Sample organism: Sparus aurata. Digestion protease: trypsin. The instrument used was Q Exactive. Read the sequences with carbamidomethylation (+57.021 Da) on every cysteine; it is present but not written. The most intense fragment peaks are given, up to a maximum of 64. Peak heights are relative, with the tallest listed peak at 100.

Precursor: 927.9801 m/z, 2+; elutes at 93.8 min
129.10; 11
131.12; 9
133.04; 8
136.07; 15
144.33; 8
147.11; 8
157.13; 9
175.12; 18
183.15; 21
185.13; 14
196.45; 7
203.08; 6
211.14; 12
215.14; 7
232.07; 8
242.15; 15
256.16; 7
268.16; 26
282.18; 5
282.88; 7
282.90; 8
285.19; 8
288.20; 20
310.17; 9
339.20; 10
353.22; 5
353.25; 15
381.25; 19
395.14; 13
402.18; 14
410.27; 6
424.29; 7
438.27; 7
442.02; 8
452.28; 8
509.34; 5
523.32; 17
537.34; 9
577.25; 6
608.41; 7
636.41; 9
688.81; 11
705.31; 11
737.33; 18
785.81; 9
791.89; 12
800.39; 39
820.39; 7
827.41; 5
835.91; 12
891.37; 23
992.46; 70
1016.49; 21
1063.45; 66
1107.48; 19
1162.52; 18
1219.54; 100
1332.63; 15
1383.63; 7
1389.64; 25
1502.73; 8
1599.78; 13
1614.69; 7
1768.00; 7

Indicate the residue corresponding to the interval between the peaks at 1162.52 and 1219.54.
The spacing comes out at 57.02. That corresponds to glycine (G), residue mass 57.02.

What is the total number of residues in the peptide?
Number of residues: 18.

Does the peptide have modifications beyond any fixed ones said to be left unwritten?
None.

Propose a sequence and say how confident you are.
ALAPLGIGVATGEQCQNR - 99%

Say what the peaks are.
imm C(cam) (133.04), a2 (157.13), y1 (175.12), internal PL-CO (183.15), b2 (185.13), internal PL (211.14), b3 (256.16), internal PLG (268.16), internal LAP (282.18), internal APLG (339.20), b4 (353.22), internal PLGI (381.25), internal PLGIG (438.27), b6 (523.32), internal PLGIGV (537.34), y4 (577.25), a7 (608.41), b7 (636.41), y5 (705.31), y15++ (800.39), y16++ (835.91), y7 (891.37), y9 (1063.45), y10 (1162.52), y11 (1219.54), y12 (1332.63), y13 (1389.64), y14 (1502.73), y15 (1599.78)
Probably co-isolated: LQCAYLDPASPGMGYGR, 2+, precursor 928.42. Ions: b2 (242.15), b3 (402.18), y7 (737.33), y10 (992.46), y11 (1107.48), y13 (1383.63), y15 (1614.69)